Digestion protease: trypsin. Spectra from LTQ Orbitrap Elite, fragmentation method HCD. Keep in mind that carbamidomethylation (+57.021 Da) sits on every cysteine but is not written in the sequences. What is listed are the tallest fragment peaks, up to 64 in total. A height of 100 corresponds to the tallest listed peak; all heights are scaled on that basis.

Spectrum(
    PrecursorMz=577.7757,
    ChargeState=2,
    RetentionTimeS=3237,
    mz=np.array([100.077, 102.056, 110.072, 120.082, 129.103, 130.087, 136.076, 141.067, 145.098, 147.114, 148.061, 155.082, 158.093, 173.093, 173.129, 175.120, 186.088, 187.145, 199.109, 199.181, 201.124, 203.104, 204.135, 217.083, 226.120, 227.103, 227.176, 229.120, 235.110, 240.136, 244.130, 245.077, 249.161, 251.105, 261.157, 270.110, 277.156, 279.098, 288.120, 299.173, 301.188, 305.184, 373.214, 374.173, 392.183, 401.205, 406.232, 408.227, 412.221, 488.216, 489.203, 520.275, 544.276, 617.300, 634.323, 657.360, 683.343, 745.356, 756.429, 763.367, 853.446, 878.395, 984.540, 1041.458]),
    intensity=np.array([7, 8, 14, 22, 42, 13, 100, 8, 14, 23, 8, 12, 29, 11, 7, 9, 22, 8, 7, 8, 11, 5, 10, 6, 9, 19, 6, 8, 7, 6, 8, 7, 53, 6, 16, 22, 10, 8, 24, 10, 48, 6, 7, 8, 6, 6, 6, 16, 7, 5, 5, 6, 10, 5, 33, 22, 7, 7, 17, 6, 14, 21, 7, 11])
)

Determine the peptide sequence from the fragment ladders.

The precursor, m/z 577.7757 with charge state 2+, has neutral mass 1153.537 Da.

Reading from the C-terminal end, the y series starts at water plus a proton (19.018):
y1 147.114: +128.096 = K
y2 261.157: +114.043 = N
y3 408.227: +147.070 = F
y5 634.323: +226.096 = possibly E + P (order not shown)
y6 763.367: +129.044 = E
y7 878.395: +115.028 = D
y8 1041.458: +163.063 = Y
MH+ minus the last y ion: 113.09 = L/I

Beginning at a proton (1.007), read the b ions from the N-terminus:
b2 277.156: +276.149 = possibly L/I + Y (order not shown)
b3 392.183: +115.027 = D

Together the steps give LYDE[gap 226.096]FNK, with each open stretch written as its mass. Each L may be isoleucine.

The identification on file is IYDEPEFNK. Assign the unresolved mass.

226.096 Da is PE, whose residues add up to 226.095.
The peptide's calculated mass is 1153.529 Da.

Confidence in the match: almost certain
Assigned peaks: {"102.056": "imm(E)", "120.082": "imm(F)", "129.103": "y1-H2O", "130.087": "y1-NH3", "136.076": "imm(Y)", "147.114": "y1", "244.130": "y2-NH3", "249.161": "a2", "261.157": "y2", "277.156": "b2", "374.173": "b3-H2O", "392.183": "b3", "408.227": "y3", "488.216": "internal PEFN", "617.300": "y5-NH3", "634.323": "y5", "745.356": "y6-H2O", "763.367": "y6", "878.395": "y7", "1041.458": "y8"}
Probable second peptide in the scan: NALGLYNTTGK/2 at m/z 576.31, with b2 186.088, y2 204.135, b3 299.173, y3 305.184, y4 406.232, y5 520.275, y6 683.343, y8 853.446